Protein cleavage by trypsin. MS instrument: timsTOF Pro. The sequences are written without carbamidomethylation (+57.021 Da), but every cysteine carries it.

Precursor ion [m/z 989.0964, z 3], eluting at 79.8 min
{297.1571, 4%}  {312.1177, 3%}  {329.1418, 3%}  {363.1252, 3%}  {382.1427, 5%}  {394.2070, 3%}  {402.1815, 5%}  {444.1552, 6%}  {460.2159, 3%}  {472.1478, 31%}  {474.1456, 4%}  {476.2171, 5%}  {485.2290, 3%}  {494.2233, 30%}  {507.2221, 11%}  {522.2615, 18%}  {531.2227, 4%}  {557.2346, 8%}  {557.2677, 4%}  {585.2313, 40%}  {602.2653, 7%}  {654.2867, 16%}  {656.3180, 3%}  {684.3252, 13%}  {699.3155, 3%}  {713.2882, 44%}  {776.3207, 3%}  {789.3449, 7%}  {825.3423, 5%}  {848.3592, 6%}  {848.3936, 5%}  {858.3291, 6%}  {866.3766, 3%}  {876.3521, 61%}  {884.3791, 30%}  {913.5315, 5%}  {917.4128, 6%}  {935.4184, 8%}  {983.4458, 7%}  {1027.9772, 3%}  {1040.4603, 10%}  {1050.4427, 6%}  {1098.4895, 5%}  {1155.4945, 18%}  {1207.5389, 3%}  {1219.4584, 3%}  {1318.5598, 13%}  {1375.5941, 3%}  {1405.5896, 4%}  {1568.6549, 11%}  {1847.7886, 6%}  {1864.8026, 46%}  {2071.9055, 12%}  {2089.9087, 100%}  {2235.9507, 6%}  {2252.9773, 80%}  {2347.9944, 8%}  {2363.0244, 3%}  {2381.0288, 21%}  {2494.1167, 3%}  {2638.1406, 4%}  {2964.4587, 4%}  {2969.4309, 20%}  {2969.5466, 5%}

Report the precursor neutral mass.
That works out to 2964.267 Da: (m/z − 1.00728) × 3.

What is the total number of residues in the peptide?
Length: 25 residues.

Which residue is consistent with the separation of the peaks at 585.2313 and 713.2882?
The interval measures 128.0569 and matches glutamine (Q), residue mass 128.0586.

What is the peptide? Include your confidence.
[Gln->pyro-Glu]-QAECLQYPQPAQYSYDGVTEFCAEK (prob. 0.99)

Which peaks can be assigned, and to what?
507.2221 y4, 654.2867 y5, 884.3791 y7, 983.4458 y8, 1040.4603 y9, 1155.4945 y10, 1318.5598 y11, 1405.5896 y12, 1568.6549 y13, 1864.8026 y16, 2089.9087 y18, 2252.9773 y19, 2381.0288 y20, 2494.1167 y21, 312.1177 b3, 472.1478 b4, 585.2313 b5, 713.2882 b6, 876.3521 b7, 776.3207 y13-NH3(2+), 2071.9055 y18-H2O, 2235.9507 y19-NH3, 2363.0244 y20-H2O, 444.1552 a4, 557.2346 a5, 848.3592 a7, 297.1571 internal QPA, 394.2070 internal PQPA, 402.1815 internal CLQ, 460.2159 internal PAQY, 522.2615 internal PQPAQ, 531.2227 internal ECLQ

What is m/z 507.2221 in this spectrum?
m/z 507.2221 is identified as y4, representing the last 4 residues (CAEK), charge 1+.

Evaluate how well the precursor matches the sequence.
Using the theoretical m/z of 989.0934, one obtains an error of +3.1 ppm.